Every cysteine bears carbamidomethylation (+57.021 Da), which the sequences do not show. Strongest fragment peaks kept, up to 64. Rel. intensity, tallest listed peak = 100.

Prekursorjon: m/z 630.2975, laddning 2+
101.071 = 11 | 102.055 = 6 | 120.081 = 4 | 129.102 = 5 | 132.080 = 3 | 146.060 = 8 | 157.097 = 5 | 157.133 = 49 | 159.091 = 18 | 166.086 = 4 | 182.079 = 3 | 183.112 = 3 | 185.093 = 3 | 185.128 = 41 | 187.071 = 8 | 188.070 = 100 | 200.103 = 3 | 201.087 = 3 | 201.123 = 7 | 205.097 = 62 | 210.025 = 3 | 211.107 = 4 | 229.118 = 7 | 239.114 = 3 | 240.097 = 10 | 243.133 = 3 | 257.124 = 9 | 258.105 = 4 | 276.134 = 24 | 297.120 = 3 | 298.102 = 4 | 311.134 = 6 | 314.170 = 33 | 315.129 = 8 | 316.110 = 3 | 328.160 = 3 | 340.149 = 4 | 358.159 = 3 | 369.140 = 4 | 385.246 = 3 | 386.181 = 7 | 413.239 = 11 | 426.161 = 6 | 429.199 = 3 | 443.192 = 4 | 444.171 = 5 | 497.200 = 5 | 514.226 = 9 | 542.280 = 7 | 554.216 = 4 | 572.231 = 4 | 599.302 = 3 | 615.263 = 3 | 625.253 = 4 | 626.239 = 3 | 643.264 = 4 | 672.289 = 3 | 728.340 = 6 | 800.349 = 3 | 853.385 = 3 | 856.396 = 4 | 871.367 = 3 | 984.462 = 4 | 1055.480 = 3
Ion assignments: imm Q (101.071) | imm E (102.055) | a2+ (157.133) | imm W (159.091) | b2+ (185.128) | internal EG (187.071) | internal QA (200.103) | internal EV-CO (201.123) | y1+ (205.097) | internal EV-H2O (211.107) | internal EV (229.118) | internal IE (243.133) | internal QQ (257.124) | y2+ (276.134) | internal GEQ-H2O (297.120) | b3+ (314.170) | internal GEQ (315.129) | internal QQA (328.160) | internal EVE-H2O (340.149) | internal EVE (358.159) | a4+ (385.246) | y3-H2O+ (386.181) | b4+ (413.239) | internal EGEQ (444.171) | b5+ (542.280) | b6+ (599.302) | b7+ (728.340) | b8+ (856.396) | b9+ (984.462)
Plausible peptides:
1. AIEVEGEQQAW (very high)
Formula: C55H82N14O20
Calculated monoisotopic mass: 1258.5830 Da
Explained intensity: 59%
Backbone bonds with an ion: 9 of 10
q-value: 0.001
Protein: Calcium/calmodulin-dependent protein kinase type II subunit alpha (CAMK2A, Q9UQM7)
Species: Homo sapiens
Neutral mass: 1258.580 Da

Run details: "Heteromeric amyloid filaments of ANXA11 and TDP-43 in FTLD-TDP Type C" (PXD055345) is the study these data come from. The sample analysed here came from Homo sapiens. Recorded for this sample: material: prefrontal cortex, sarkosyl-insoluble filament extract; clinical group: FTLD-TDP type C; extract: sarkosyl-insoluble, chymotrypsin digest; fraction: 1. Proteolysis was carried out with chymotrypsin. Mass spectrometer Q Exactive Plus, fragmentation HCD.